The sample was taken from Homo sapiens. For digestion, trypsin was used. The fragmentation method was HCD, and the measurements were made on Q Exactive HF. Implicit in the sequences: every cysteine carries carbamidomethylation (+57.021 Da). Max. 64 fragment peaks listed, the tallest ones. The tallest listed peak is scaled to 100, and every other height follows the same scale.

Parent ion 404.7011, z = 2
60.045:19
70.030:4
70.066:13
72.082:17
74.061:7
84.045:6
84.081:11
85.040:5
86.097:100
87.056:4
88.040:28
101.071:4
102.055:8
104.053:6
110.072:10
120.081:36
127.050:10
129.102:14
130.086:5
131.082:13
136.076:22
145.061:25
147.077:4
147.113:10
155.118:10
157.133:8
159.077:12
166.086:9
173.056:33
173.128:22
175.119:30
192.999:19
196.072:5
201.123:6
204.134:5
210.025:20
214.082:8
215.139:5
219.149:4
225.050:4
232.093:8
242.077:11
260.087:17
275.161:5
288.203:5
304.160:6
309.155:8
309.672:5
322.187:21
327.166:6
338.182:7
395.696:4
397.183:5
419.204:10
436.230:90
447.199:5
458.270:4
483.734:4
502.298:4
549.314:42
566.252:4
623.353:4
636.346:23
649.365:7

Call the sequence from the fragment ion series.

The precursor ion at m/z 404.7011 carries charge 2+, so its neutral mass is 807.388 Da.

y-ion series, C-terminus onward, starting at 19.018 (water plus a proton):
y1 175.119: +156.101 = R
y2 322.187: +147.068 = F
y3 436.230: +114.043 = N
y4 549.314: +113.084 = L/I
y5 636.346: +87.032 = S
Between the last y ion and the whole peptide (MH+): 172.05 = possibly D + G (order not shown)

The b ions, taken from the N-terminus, build up from a proton (1.007):
b2 173.056: +172.049 = possibly D + G (order not shown)
b3 260.087: +87.031 = S

Partial sequence: [gap 172.049]SLNFR. Each L may be isoleucine.

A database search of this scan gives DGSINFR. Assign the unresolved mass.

The gap of 172.049 is DG, calculated 172.048.
Total: 807.388 Da calculated, 807.388 Da from the precursor.

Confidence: 95%
Peak annotations:
y1	175.119
y2	322.187
y3	436.230
y4	549.314
y4(2+)	275.161
y5	636.346
b2	173.056
b3	260.087
y3-17	419.204
y5-18(2+)	309.672
y6-18(2+)	338.182
b3-18	242.077
a1	88.040
a2	145.061
a3	232.093
precursor-18(2+)	395.696
int SI-28	173.128
int SI	201.123
immonium S	60.045
immonium L/I	86.097
immonium N	87.056
immonium F	120.081